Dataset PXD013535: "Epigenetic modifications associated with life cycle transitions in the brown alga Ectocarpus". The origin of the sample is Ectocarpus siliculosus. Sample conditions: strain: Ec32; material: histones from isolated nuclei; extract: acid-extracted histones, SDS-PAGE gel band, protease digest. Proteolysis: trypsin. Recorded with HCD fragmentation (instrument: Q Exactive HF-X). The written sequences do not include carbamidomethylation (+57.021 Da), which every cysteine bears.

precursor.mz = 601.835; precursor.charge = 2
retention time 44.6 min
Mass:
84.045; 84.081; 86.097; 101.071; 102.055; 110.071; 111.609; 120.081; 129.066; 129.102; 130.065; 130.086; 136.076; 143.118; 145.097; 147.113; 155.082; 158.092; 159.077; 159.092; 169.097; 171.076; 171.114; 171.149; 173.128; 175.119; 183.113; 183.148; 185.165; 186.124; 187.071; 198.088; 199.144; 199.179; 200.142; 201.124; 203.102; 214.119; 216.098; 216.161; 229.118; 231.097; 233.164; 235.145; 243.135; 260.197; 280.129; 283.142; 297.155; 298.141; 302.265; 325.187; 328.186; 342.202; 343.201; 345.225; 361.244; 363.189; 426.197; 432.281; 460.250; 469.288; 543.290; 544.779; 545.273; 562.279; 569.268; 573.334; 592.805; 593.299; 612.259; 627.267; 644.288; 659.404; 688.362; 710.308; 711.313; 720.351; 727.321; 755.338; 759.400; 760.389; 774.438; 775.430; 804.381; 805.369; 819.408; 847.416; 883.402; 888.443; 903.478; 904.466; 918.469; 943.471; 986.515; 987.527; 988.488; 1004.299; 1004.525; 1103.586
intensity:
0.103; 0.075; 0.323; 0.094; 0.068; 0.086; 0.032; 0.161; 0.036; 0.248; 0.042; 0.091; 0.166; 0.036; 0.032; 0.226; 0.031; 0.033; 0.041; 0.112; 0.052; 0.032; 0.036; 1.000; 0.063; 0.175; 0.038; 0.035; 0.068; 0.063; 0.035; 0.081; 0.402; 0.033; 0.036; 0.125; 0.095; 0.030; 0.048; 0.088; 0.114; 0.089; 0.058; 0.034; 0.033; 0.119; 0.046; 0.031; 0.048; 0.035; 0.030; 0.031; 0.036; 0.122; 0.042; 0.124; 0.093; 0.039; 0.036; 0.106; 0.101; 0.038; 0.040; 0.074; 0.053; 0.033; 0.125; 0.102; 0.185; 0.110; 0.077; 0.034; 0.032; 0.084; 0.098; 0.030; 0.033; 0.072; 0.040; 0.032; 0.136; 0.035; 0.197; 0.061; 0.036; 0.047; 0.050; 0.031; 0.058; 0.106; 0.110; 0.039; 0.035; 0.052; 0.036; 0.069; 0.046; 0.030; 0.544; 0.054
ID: VVTEDNLATIK [secure]
Chemical formula: C52H91N13O19; Matched intensity: 44%; Backbone bonds with an ion: 9 of 10; Protein match: threonine synthase (TS, D8LN21); Position in protein: 392-402; Order not fixed by the main ion series: N6-L7
Peak labels: y1 147.113, y2 260.197, y3 361.244, y4 432.281, y6 659.404, y7 774.438, y8 903.478, y9 1004.525, y10 1103.586, b2 199.144, b9 943.471, y1-H2O 129.102, y1-NH3 130.086, y9-H2O 986.515, y10-H2O++ 543.290, a2 171.149, Imm-E-H2O 84.045, Imm-K-NH3 84.081, Imm-L/I 86.097, Imm-E 102.055
Probable second peptide in the scan: RAPEDWQVVSAAQSEK, 3+, precursor 600.97. Ions: y3 363.189, y5 562.279, b5 569.268, y7 720.351, b7 883.402